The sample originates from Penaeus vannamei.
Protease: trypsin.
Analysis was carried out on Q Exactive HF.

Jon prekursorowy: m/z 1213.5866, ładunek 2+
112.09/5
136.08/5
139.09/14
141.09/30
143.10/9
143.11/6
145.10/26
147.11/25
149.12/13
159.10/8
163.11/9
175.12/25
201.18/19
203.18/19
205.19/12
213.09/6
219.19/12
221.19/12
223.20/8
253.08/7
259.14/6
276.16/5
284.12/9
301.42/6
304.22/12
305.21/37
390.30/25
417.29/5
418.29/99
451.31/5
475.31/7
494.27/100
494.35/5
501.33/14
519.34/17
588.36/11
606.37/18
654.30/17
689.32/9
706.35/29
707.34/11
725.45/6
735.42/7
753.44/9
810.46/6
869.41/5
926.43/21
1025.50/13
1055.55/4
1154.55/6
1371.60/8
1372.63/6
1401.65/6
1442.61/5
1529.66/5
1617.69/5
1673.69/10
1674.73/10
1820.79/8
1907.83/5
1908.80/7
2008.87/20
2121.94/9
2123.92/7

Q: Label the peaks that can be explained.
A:
175.12 → y1
276.16 → y2
494.27 → y4
706.35 → y6
869.41 → y7
926.43 → y8
1025.50 → y9
1154.55 → y10
1371.60 → y12
1442.61 → y13
1529.66 → y14
1673.69 → y16
1820.79 → y17
1907.83 → y18
2008.87 → y19
418.29 → b1
519.34 → b2
606.37 → b3
753.44 → b4
810.46 → b5
1055.55 → b8
1401.65 → b11
259.14 → y2-NH3
689.32 → y6-NH3
501.33 → b2-H2O
588.36 → b3-H2O
735.42 → b4-H2O
390.30 → a1
725.45 → a4
213.09 → internal-PD
284.12 → internal-PDA
112.09 → Imm-R-NH3
136.08 → Imm-Y

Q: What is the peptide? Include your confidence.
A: [+304.2054]-ITSFGSSAGC[+57.0215]EVGYPDAFTR
Match confidence: 99%

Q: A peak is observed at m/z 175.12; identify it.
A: Ion y1 is the peak at m/z 175.12: the last residue (R), charge 1+.

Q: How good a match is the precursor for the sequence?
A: Referenced to the computed m/z of 1213.5836, the error is +2.5 ppm.